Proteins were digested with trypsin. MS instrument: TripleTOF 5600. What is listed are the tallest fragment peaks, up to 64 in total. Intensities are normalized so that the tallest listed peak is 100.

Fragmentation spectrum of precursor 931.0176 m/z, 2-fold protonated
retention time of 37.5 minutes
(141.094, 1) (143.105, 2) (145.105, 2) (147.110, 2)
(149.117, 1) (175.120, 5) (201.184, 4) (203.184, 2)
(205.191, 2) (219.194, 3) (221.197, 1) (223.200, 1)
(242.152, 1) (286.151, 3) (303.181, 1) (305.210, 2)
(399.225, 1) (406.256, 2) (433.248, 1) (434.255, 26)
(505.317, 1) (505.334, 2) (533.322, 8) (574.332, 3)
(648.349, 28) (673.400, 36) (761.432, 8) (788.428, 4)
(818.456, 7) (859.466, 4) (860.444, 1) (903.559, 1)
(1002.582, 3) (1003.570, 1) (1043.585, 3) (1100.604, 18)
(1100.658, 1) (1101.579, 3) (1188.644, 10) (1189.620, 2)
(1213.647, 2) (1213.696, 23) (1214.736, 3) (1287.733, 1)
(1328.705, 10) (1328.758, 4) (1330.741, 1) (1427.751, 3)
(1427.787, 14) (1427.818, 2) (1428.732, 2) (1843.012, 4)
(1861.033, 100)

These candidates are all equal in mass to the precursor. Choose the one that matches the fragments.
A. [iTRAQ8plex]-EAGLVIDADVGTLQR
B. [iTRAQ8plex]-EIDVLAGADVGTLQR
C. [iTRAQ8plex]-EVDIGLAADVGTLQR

C ([iTRAQ8plex]-EVDIGLAADVGTLQR).

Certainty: high, 99%
Peak assignments: 1861.03 -> p; 673.40 -> y6; 648.35 -> b3; 434.26 -> b1; 1213.70 -> y12; 1100.60 -> y11; 1427.79 -> y14; 1328.71 -> y13; 1188.64 -> b9; 761.43 -> b4; 533.32 -> b2; 818.46 -> b5; 175.12 -> y1; 859.47 -> y8; 788.43 -> y7; 574.33 -> y5; 286.15 -> y2-NH3; 1427.75 -> b12-H2O; 1043.59 -> y10; 1002.58 -> b7; 406.26 -> a1; 505.33 -> a2; 399.23 -> int(DIGL); 303.18 -> y2; 242.15 -> int(LQ); 1287.73 -> b10